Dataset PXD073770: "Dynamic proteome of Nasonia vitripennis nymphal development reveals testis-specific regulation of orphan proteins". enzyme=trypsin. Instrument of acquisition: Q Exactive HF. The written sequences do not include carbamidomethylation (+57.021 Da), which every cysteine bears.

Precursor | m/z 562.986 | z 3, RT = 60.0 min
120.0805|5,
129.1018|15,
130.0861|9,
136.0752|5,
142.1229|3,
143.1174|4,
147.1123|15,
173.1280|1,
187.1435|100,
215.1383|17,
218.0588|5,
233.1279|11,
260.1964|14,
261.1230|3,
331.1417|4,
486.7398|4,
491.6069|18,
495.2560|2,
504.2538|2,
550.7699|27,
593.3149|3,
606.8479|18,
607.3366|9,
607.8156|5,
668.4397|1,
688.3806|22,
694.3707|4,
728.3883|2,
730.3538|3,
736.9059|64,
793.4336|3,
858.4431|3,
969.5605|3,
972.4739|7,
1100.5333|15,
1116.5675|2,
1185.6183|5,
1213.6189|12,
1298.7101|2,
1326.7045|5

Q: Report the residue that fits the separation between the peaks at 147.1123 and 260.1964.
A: gap=113.0841; residue=leucine or isoleucine (L/I); residue mass=113.0841

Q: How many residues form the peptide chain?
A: Number of residues: 14.

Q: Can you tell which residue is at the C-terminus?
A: Residue: lysine (K).

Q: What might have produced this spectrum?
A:
1) TLPYSRPEIEQIIK	98%

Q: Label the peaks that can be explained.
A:
147.1123 y1
260.1964 y2
187.1435 y3²⁺
969.5605 y8
606.8479 y10²⁺
688.3806 y11²⁺
736.9059 y12²⁺
491.6069 y12³⁺
215.1383 b2
129.1018 y1-H2O
130.0861 y1-NH3
728.3883 y12-NH3²⁺
233.1279 PY-CO internal
261.1230 PY internal
504.2538 PYSR internal
730.3538 PYSRPE internal
136.0752 immonium Y